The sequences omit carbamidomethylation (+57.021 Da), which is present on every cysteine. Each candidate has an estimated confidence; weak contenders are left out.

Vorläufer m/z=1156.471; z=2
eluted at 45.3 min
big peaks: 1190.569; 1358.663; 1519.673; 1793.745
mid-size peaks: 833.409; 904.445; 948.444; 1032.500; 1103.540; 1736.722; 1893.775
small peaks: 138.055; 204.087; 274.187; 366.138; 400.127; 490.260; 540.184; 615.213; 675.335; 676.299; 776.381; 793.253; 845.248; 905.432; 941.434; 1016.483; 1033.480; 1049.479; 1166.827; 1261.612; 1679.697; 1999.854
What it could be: no reliable match
Measured neutral mass: 2310.927 Da

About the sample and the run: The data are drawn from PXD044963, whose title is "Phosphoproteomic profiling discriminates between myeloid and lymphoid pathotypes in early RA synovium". Sample source (organism): Homo sapiens. Recorded for this sample: material: synovial tissue biopsy; clinical group: rheumatoid arthritis, myeloid pathotype; treatment: none (treatment-naive); extract: total proteome. enzyme=trypsin. These spectra were measured on Q Exactive.